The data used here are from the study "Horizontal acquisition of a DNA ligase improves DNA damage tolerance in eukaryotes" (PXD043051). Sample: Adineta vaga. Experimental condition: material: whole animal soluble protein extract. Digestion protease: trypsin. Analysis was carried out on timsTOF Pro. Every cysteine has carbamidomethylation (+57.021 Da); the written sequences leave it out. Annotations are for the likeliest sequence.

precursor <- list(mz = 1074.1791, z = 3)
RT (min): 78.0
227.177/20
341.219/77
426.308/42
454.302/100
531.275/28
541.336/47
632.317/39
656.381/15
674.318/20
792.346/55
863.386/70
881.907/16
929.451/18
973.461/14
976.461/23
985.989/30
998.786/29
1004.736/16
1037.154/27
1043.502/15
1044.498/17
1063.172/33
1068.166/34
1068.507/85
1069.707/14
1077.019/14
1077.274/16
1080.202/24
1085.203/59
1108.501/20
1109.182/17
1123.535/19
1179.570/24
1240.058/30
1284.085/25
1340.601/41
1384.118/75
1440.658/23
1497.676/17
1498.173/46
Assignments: 227.177 is b2, 341.219 is b3, 426.308 is a4, 454.302 is b4, 531.275 is y4, 541.336 is b5, 632.317 is y5, 792.346 is y6, 863.386 is y7, 929.451 is y16^2, 976.461 is y8, 985.989 is y17^2, 998.786 is y26^3, 1043.502 is y18^2, 1068.166 is parent-H2O^3, 1068.507 is parent-NH3^3, 1179.570 is b21^2, 1240.058 is y21^2, 1340.601 is y23^2, 1384.118 is y24^2, 1440.658 is y25^2, 1497.676 is y26^2, 1498.173 is y26^2 13C
Suggested sequence: LLNISNSDDYDLGGHFLQQNLACTPVCR
Certainty: 90%
Modifications: only the fixed ones
Calculated monoisotopic mass: 3219.5077 Da
Error: +2.4 ppm
Explained intensity: 73%
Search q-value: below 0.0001
Order not fixed by the main ion series: N6-S7, D8-Y10, G13-N20, P25-R28